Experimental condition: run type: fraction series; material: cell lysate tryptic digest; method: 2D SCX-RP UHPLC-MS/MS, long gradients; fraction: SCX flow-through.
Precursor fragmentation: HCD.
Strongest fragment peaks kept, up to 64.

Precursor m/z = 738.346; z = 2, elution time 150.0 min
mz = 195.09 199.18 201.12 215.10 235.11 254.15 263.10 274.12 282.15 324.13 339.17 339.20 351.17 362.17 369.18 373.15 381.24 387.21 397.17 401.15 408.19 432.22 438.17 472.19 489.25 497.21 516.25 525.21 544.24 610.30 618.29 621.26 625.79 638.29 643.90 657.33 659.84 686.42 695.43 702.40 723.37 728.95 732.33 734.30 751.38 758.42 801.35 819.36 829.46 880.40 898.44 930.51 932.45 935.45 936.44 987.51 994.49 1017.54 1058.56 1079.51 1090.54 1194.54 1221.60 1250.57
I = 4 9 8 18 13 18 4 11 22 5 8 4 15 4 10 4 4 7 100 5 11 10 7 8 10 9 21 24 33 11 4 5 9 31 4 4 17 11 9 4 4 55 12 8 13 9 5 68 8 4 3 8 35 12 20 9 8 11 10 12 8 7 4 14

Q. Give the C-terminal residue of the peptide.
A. Y, tyrosine.

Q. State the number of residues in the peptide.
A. 13 residues.

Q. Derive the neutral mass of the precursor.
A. In daltons, 1474.677, from (m/z − 1.00728) × 2.

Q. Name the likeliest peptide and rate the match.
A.
1. (-17.03)-QAVDFLSNEGHIY (confidence 99%)

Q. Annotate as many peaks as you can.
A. 432.22 (y3), 489.25 (y4), 618.29 (y5), 732.33 (y6), 819.36 (y7), 932.45 (y8), 1079.51 (y9), 1194.54 (y10), 282.15 (b3), 397.17 (b4), 544.24 (b5), 657.33 (b6), 801.35 (y7-H2O), 254.15 (a3), 369.18 (a4), 516.25 (a5), 324.13 (internal EGH), 362.17 (internal VDF), 438.17 (internal NEGH)

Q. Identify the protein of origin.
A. Replication protein A 32 kDa subunit (RPA2, P15927), residues 244 to 256.

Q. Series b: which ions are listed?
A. b3, b4, b5 and b6.

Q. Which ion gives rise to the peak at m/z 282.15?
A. m/z 282.15 is due to b3, that is, the first 3 residues (QAV), charge 1+.